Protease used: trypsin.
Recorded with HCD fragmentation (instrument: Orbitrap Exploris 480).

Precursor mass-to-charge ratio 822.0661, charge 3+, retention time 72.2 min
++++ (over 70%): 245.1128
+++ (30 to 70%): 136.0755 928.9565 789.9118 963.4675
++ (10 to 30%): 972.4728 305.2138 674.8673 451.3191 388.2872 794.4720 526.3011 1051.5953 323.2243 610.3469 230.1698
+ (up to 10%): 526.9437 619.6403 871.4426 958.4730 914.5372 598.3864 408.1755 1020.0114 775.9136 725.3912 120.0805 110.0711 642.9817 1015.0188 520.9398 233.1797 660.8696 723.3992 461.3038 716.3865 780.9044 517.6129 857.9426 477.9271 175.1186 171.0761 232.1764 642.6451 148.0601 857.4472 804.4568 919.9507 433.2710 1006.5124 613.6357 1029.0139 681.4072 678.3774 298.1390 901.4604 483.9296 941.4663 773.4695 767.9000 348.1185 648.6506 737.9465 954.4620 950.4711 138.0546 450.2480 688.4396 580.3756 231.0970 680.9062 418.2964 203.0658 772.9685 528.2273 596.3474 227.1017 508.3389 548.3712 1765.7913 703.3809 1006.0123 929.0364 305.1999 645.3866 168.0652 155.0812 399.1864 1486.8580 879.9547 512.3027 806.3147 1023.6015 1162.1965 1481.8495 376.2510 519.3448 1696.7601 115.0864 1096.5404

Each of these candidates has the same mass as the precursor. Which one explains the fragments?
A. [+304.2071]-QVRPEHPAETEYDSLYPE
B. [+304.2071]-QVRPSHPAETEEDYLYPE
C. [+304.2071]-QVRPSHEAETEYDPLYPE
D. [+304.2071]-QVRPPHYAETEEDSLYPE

A, sequence [+304.2071]-QVRPEHPAETEYDSLYPE.

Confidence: high, 99%
Peak labels: imm(H) at 110.07, imm(Y) at 136.08, y1 at 148.06, int. DS at 203.07, y2-H2O at 227.10, int. ET at 231.10, y2 at 245.11, int. PAE at 298.14, cleaved tag at 305.21, int. PAET at 399.19, y3 at 408.18, b1 at 433.27, b6++ at 526.30, int. PAETE at 528.23, b8++ at 610.35, b9++ at 674.87, b3 at 688.44, b10-H2O++ at 716.39, b10++ at 725.39, b11-H2O++ at 780.90, b11++ at 789.91, b12++ at 871.44, b5 at 914.54, b13-H2O++ at 919.95, b13++ at 928.96, b14-H2O++ at 963.47, b14++ at 972.47, b15-H2O++ at 1020.01, a6 at 1023.60, b15++ at 1029.01, b6 at 1051.60